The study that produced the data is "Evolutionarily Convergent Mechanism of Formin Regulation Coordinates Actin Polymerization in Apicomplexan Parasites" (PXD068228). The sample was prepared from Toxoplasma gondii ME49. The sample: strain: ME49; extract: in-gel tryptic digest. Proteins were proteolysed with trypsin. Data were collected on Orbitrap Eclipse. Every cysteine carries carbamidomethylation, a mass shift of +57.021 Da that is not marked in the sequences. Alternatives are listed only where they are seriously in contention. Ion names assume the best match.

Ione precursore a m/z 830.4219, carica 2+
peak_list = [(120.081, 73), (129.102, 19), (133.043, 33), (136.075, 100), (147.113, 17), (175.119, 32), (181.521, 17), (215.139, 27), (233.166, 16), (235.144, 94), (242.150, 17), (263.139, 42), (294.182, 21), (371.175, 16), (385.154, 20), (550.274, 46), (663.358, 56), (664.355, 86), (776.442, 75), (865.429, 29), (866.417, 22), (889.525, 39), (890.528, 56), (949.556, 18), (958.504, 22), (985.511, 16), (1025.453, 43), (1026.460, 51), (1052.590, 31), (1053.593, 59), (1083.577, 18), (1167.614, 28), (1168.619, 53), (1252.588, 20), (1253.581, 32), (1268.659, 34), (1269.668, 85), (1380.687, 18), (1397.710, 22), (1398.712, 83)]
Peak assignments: y(1) +R (175.119); y(4) +NNF (550.274); y(5) +I (663.358); y(6) +L (776.442); y(7) +L (889.525); y(8) +Y (1052.590); y(9) +D (1167.614); y(10) +T (1268.659); y(11) +E (1397.710); b(2) +VY (263.139); y(11)-NH3 (1380.687); a(2) (235.144); Imm-F (120.081); Imm-Y (136.075)
Best hit: VYETDYLLINNFR 0.99
Modifications: none
Cleavages seen: 9 of 12